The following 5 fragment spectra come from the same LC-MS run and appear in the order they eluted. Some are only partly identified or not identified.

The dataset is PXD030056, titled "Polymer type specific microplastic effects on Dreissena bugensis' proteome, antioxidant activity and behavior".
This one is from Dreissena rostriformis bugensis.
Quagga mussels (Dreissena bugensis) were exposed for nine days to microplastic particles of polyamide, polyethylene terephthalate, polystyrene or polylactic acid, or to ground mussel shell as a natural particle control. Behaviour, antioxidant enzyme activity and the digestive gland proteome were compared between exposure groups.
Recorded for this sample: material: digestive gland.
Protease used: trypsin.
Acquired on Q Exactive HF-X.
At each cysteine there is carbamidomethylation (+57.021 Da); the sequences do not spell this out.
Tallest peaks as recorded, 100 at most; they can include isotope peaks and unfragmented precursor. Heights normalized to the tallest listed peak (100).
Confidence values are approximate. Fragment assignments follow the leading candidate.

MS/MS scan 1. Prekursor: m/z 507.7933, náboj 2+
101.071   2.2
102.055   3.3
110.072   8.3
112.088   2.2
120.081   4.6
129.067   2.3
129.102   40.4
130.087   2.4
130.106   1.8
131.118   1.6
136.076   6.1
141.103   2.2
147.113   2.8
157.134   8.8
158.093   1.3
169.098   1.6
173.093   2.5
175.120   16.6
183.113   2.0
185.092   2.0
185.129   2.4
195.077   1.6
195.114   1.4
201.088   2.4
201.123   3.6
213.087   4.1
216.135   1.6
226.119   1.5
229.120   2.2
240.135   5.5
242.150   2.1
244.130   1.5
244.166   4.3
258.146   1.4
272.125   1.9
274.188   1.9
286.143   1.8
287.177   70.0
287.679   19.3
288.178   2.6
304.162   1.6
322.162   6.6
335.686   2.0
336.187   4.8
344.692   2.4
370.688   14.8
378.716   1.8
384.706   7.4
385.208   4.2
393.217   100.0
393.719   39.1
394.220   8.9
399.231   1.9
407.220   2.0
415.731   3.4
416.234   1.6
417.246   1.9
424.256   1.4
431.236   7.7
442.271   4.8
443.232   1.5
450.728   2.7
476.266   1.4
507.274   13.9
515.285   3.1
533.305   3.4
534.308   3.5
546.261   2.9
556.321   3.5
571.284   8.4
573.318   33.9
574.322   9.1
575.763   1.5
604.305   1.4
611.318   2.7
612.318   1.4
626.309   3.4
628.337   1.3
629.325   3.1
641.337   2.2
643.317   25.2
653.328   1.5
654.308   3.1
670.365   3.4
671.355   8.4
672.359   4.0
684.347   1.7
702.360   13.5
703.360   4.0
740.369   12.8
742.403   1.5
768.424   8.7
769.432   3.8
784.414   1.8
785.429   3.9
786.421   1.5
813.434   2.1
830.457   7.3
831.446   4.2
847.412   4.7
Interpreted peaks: no assignments
Best match: unidentified

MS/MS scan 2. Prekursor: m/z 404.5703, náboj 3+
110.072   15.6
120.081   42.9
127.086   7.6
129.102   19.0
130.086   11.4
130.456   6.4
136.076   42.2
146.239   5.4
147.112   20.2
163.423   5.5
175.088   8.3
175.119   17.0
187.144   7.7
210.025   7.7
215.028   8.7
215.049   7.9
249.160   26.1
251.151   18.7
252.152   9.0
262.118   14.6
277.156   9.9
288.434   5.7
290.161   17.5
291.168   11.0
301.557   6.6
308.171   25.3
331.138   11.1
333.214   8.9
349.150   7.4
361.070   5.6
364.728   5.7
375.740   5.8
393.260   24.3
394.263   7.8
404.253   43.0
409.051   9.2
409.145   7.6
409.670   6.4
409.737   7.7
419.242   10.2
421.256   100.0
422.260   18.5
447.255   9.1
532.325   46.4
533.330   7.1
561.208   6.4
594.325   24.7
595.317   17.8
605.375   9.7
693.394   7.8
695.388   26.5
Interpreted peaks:
y1 +K	147.11
y3 +SV	333.21
y4 +N	447.26
y5 +F	594.33
y6 +V	693.39
b2 +HL	251.15
b3 +G	308.17
b4 +L	421.26
y1-H2O	129.10
y1-NH3	130.09
b3-H2O	290.16
a4	393.26
FN internal	262.12
FNS-H2O internal	331.14
FNS internal	349.15
imm H	110.07
imm F	120.08
a4 iso1	394.26
b4 iso1	422.26
Best match: HLGLPVFNSVK as its M+1 isotope
Match probability: 99%
Modifications: none
Elemental formula: C57H91N15O14
Share of listed intensity explained: 50%
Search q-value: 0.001

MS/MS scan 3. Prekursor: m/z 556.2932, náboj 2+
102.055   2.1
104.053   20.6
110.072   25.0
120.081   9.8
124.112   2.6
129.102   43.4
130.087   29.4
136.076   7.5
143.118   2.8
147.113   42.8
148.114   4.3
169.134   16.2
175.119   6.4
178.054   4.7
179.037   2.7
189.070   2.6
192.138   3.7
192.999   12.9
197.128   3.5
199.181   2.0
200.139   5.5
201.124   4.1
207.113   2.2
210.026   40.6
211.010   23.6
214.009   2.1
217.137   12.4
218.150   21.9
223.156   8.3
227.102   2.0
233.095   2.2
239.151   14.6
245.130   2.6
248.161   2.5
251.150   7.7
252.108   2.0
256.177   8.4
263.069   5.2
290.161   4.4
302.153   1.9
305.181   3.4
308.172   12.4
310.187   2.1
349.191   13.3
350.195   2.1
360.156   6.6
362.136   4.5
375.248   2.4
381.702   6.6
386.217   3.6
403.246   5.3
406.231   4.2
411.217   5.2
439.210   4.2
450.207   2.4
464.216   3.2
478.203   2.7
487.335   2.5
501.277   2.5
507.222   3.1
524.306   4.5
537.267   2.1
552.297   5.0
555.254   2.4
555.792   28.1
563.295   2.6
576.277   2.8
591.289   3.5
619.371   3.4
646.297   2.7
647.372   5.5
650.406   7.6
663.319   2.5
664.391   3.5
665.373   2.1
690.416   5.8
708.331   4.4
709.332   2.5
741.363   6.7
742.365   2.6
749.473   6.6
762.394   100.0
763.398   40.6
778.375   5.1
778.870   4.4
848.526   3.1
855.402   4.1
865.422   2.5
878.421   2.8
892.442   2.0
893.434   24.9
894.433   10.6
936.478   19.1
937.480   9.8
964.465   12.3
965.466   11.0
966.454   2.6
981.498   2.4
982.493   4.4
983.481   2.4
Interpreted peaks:
y1 +K	147.11
y2 +A	218.15
y3 +M	349.19
y4 +D	464.22
y6 +PF	708.33
y7 +F	855.40
b2 +VR	256.18
b3 +F	403.25
b5 +PF	647.37
b6 +D	762.39
b6²⁺	381.70
b7 +M	893.43
b8 +A	964.47
y1-H2O	129.10
y1-NH3	130.09
y2-H2O	200.14
y2-NH3	201.12
b2-NH3	239.15
b3-NH3	386.22
a3	375.25
a5	619.37
a8	936.48
precursor²⁺	555.79
FP internal	245.13
PFD internal	360.16
FPFD internal	507.22
imm M	104.05
imm F	120.08
y3 iso1	350.20
y6 iso1	709.33
b6 iso1	763.40
b7 iso1	894.43
a8 iso1	937.48
b8 iso1	965.47
Best match: VRFPFDMAK as its M+1 isotope
Match probability: 99%
Modifications: none
Elemental formula: C52H79N13O12S
Share of listed intensity explained: 60%
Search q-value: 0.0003

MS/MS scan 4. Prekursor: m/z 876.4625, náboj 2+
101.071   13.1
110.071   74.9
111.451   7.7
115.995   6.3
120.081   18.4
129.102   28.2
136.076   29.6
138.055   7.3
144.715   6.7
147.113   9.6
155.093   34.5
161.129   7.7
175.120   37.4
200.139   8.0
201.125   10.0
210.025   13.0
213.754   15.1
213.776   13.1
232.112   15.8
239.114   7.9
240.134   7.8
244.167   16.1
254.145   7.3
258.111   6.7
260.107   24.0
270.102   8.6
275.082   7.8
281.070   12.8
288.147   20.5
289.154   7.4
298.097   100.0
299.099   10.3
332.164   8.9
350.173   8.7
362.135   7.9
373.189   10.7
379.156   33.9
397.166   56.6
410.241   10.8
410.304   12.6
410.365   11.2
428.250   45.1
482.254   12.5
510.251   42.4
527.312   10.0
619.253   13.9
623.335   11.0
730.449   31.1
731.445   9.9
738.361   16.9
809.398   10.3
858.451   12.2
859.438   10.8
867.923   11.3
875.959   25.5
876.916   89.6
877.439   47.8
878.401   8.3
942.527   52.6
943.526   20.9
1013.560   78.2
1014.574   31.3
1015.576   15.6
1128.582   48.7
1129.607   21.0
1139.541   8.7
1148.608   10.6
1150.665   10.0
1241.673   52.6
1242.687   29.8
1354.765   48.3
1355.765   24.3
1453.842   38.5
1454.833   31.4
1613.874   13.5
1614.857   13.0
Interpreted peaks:
y1 +R	175.12
y6	730.45
y8 +PD	942.53
y9 +A	1013.56
y10 +D	1128.58
y11 +L	1241.67
y12 +I	1354.77
y13 +V	1453.84
y14 +C	1613.87
b2 +HC	298.10
b3 +V	397.17
b4 +I	510.25
b5 +L	623.34
b6 +D	738.36
b7 +A	809.40
b3-H2O	379.16
a2	270.10
a4	482.25
precursor²⁺	875.96
TV internal	201.13
CV-CO internal	232.11
CV internal	260.11
CVI internal	373.19
imm H	110.07
b2 iso1	299.10
y8 iso1	943.53
y11 iso1	1242.69
y12 iso1	1355.77
y13 iso1	1454.83
Best match: HCVILDAPDTVLIER as its M+1 isotope
Match probability: 99%
Modifications: only the fixed ones
Elemental formula: C76H127N21O24S
Share of listed intensity explained: 57%
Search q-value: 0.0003

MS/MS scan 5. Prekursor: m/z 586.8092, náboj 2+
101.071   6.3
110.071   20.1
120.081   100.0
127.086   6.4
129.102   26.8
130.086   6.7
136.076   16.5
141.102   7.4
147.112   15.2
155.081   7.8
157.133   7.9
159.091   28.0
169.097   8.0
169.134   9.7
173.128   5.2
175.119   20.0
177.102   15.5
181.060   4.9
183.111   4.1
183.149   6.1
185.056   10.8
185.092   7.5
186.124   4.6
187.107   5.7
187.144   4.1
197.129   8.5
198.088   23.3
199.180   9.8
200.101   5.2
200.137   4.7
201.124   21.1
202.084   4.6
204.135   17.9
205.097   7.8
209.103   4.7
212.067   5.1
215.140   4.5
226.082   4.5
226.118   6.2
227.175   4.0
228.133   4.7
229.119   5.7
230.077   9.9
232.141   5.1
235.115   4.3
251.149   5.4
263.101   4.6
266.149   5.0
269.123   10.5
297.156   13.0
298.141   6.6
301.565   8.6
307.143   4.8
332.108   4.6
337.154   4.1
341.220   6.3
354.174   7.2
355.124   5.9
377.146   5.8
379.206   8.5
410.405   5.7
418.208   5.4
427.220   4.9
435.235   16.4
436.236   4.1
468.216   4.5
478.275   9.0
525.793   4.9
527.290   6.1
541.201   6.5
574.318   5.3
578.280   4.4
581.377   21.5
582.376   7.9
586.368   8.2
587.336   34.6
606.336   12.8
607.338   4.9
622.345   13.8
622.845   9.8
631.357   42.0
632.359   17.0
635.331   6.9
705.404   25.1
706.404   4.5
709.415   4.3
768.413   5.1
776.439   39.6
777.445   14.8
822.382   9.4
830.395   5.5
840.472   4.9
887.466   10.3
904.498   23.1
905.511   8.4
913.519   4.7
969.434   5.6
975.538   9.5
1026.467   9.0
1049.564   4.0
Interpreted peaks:
y1 +R	175.12
y2 +G	232.14
y3 +F	379.21
y4 +V	478.28
y5 +Q	606.34
y6 +V	705.40
y7 +A	776.44
y8 +Q	904.50
y9 +A	975.54
b2 +[Carbamyl]-GP	198.09
b3 +A	269.12
b5 +QA	468.22
y8-NH3	887.47
PAQ internal	297.16
imm Q	101.07
imm F	120.08
y5 iso1	607.34
y6 iso1	706.40
y7 iso1	777.45
Best match: [Carbamyl]-GPAQAVQVFGR
Match probability: 80%
Next best: none of these (prob. 20%)